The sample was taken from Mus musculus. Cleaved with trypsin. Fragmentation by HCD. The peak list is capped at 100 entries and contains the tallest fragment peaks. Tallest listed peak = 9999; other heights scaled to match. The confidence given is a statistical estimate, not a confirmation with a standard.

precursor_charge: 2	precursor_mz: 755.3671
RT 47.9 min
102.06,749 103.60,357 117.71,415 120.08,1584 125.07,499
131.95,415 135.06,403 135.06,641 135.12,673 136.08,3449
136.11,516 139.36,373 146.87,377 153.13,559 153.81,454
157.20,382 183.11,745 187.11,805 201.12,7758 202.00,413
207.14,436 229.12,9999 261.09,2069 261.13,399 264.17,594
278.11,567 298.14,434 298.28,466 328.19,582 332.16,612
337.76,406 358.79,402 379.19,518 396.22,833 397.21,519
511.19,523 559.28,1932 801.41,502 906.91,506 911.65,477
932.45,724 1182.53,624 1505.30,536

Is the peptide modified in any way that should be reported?
Yes. Reportable: a heavy SILAC label on K12.

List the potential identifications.
* VEVSYMEIYNEK(+6.02) - confident, 99%

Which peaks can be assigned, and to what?
229.12: b2; 201.12: a2; 136.08: imm. Y; 261.09: internal ME; 559.28: y4; 396.22: y3; 187.11: internal VS; 102.06: imm. E; 932.45: y7; 135.12: y1-H2O; 264.17: y2-H2O; 328.19: b3; 278.11: internal YN; 153.13: y1; 511.19: internal SYME; 397.21: b4-H2O; 379.19: y3-NH3; 136.11: y1-NH3; 801.41: y6

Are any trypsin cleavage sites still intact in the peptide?
No site was missed.